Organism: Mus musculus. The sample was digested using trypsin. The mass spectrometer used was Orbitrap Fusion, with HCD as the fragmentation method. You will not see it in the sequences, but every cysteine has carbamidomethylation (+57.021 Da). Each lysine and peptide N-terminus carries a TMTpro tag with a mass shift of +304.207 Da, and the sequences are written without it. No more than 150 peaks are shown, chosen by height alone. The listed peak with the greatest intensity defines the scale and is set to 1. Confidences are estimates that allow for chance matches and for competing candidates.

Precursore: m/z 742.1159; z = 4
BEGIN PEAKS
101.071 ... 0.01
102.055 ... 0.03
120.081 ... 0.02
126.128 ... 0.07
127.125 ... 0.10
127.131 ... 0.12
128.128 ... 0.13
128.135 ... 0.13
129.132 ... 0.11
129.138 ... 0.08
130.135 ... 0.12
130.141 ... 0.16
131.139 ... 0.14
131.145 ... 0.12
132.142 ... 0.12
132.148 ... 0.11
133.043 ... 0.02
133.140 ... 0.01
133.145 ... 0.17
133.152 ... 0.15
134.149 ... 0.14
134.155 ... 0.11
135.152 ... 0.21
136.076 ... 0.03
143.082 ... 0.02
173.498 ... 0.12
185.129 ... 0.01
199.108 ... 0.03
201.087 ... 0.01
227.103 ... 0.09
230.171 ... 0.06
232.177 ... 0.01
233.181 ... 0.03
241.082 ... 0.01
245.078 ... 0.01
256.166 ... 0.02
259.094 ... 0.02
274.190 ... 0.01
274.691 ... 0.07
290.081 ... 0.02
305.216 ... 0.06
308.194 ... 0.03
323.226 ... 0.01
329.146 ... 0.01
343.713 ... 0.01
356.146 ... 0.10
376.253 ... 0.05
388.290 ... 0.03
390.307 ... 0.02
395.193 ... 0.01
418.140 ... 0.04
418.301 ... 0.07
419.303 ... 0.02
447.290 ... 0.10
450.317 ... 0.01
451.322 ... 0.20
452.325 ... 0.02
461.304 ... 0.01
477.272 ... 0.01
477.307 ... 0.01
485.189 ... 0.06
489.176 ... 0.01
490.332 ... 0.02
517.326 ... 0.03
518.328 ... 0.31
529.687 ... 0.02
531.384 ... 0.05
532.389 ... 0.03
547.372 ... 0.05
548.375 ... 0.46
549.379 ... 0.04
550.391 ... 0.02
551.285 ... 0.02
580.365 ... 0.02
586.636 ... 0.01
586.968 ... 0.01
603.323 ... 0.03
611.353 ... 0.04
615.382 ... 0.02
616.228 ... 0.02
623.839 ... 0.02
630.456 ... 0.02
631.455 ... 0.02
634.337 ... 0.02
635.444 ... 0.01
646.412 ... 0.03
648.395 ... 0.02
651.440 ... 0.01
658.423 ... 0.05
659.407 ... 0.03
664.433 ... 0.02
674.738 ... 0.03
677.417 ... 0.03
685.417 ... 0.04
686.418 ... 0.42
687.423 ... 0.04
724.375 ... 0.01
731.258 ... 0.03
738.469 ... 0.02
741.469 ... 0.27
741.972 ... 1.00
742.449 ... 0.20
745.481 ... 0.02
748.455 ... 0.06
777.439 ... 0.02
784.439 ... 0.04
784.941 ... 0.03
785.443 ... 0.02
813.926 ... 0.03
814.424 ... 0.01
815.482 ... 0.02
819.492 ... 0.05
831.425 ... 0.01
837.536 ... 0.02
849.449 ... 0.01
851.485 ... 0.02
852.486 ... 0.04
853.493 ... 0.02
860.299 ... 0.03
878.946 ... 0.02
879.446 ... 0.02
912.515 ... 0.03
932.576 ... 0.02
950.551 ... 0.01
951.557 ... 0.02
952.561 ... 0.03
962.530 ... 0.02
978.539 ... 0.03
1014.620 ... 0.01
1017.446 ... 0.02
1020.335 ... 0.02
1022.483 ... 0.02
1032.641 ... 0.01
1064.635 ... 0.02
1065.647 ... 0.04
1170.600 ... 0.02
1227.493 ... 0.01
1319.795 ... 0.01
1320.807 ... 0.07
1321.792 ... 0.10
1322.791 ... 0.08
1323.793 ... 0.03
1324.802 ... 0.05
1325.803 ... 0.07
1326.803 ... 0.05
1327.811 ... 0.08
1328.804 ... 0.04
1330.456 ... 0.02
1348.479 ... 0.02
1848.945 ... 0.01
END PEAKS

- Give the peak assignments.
  451.32 = y1 +K, 548.38 = y2 +P, 274.69 = y2++, 677.42 = y3 +E, 748.46 = y4 +A, 819.49 = y5 +A, 932.58 = y6 +L, 376.25 = b1 +A, 447.29 = b2 +A, 518.33 = b3 +A, 615.38 = b4 +P, 686.42 = b5 +A, 912.52 = b7 +PE, 1170.60 = b9 +EE, 659.41 = y3-H2O, 490.33 = a3, 658.42 = a5, 143.08 = AA internal, 185.13 = AL internal, 199.11 = PE-CO internal, 201.09 = AE internal, 227.10 = PE internal, 241.08 = EE-H2O internal, 245.08 = DE internal, 256.17 = ALA internal, 259.09 = EE internal, 290.08 = EC internal, 329.15 = EQA internal, 356.15 = PEE internal, 395.19 = PAPE internal, 418.14 = CEQ internal, 485.19 = PEEE internal, 489.18 = CEQA internal, 616.23 = PEEEM internal, 731.26 = PEEEMD internal, 101.07 = Imm-Q, 102.06 = Imm-E, 133.04 = Imm-C(cam), 305.22 = tag ion, 126.13 = tag reporter, 127.13 = tag reporter, 127.13 = tag reporter, 128.13 = tag reporter, 128.14 = tag reporter, 129.13 = tag reporter, 129.14 = tag reporter, 130.14 = tag reporter, 130.14 = tag reporter, 131.14 = tag reporter, 131.15 = tag reporter, 132.14 = tag reporter, 132.15 = tag reporter, 133.14 = tag reporter, 133.15 = tag reporter, 133.15 = tag reporter, 134.15 = tag reporter, 134.16 = tag reporter, 135.15 = tag reporter, 452.33 = y1 isotope, 549.38 = y2 isotope, 687.42 = b5 isotope

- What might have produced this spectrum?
  AAAPAPEEEMDECEQALAAEPK - 0.99
Likely co-fragmented peptide: IIDVSTVK, charge 2, m/z 741.98; its peaks: 531.38 = b2, 550.39 = y2, 646.41 = b3, 651.44 = y3, 738.47 = y4, 745.48 = b4, 837.54 = y5, 952.56 = y6, 1065.65 = y7